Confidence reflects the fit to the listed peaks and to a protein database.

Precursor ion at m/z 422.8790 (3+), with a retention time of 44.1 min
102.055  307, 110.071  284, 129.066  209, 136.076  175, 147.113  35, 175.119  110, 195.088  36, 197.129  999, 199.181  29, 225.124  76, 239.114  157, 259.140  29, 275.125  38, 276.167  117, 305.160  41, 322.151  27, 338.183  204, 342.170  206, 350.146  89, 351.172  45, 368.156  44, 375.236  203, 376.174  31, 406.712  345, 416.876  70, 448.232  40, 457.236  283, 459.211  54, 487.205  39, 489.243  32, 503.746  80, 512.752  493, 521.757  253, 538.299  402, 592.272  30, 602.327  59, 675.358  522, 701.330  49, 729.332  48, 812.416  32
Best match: [Gln->pyro-Glu]-QIETHHYVTR (secure, 99%)
Modified residues: cyclisation to pyroglutamate on the N-terminus; Elemental formula: C56H83N17O17; Backbone bonds with an ion: 8 of 9; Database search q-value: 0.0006; Observed mass: 1265.615 Da
Interpreted peaks: imm(E) 102.055 | imm(H) 110.071 | imm(Y) 136.076 | y1 175.119 | a2 197.129 | b2 225.124 | internal-TH 239.114 | y2-NH3 259.140 | internal-HH 275.125 | y2 276.167 | y7+++ 305.160 | y5++ 338.183 | internal-ETH-H2O 350.146 | internal-ETH 368.156 | y3 375.236 | internal-THH 376.174 | y6++ 406.712 | p-H2O+++ 416.876 | y7-H2O++ 448.232 | y7++ 457.236 | y8-H2O++ 512.752 | y8++ 521.757 | y4 538.299 | b5 592.272 | y5 675.358 | b6 729.332 | y6 812.416

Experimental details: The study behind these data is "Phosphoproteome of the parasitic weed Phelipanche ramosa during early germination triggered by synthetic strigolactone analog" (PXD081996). The proteins had been digested by trypsin. The measurements used Orbitrap Exploris 240 as the mass spectrometer and HCD for fragmentation.